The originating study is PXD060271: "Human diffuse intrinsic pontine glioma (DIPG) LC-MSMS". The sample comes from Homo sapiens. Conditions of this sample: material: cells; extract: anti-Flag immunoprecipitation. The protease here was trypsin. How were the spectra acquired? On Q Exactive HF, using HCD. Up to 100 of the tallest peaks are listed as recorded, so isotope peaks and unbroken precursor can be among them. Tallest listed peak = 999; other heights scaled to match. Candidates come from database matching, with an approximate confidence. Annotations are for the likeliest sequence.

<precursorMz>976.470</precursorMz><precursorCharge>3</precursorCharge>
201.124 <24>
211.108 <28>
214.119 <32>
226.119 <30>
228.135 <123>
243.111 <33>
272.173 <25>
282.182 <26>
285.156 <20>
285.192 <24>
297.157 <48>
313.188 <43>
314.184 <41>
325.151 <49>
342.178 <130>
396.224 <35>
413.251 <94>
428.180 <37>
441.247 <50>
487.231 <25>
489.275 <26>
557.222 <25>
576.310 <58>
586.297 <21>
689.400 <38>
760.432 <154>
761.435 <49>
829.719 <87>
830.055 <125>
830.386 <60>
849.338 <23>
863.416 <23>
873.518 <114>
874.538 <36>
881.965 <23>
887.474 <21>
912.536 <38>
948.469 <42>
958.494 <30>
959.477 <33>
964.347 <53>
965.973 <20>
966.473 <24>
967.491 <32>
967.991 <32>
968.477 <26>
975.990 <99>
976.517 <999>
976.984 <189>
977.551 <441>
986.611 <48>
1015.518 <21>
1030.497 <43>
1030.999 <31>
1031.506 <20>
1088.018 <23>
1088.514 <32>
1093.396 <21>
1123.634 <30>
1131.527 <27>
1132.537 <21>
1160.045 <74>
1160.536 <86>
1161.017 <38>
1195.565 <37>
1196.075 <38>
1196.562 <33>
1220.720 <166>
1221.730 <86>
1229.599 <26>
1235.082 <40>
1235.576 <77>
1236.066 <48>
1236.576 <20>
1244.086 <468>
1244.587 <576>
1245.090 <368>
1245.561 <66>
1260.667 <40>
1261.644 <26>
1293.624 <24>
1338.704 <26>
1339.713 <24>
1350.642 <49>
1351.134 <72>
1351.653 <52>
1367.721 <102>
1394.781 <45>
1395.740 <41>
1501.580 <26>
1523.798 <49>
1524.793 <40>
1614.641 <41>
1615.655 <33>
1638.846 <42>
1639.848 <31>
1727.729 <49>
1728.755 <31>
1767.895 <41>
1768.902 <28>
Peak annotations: 489.28: y4, 576.31: y5 +S, 689.40: y6 +L, 760.43: y7 +A, 873.52: y8 +I, 986.61: y9 +L, 1220.72: y11 +PH, 1394.78: y12 +C[Propionamide], 1523.80: y13 +E, 1638.85: y14 +D, 1767.90: y15 +E, 965.97: y16²⁺ +Y, 1030.50: y17²⁺ +E, 1088.02: y18²⁺ +D, 1131.53: y19²⁺ +S, 1160.05: y20²⁺ +G, 1195.57: y21²⁺ +A, 1244.09: y22²⁺ +P, 1293.62: y23²⁺ +V, 1350.64: y25²⁺ +GG, 228.14: b2 +VQ, 285.16: b3 +G, 342.18: b4 +G, 441.25: b5 +V, 1235.08: y22-H2O²⁺, 1235.58: y22-NH3²⁺, 211.11: b2-NH3, 325.15: b4-NH3, 314.18: a4, 413.25: a5, 201.12: int(LS), 214.12: int(GGV), 226.12: int(PAG), 243.11: int(QGG), 428.18: int(PAGSD), 557.22: int(PAGSDE), 761.44: y7 M+1, 966.47: y16²⁺ M+1, 1031.00: y17²⁺ M+1, 1031.51: y17²⁺ M+2, 1088.51: y18²⁺ M+1, 1196.08: y21²⁺ M+1, 1221.73: y11 M+1, 1244.59: y22²⁺ M+1, 1245.09: y22²⁺ M+2, 1351.13: y25²⁺ M+1, 1524.79: y13 M+1, 1639.85: y14 M+1, 1768.90: y15 M+1
Candidate: VQGGVPAGSDEYEDEC[Propionamide]PHLIALSSLNR
Confidence: 90%
Modified residues: propionamide on C16
Elemental formula: C124H195N35O45S
Source protein: Serine/threonine-protein kinase RIO2 (RIOK2, Q9BVS4)
Taxon: Homo sapiens
Measured neutral mass: 2926.388 Da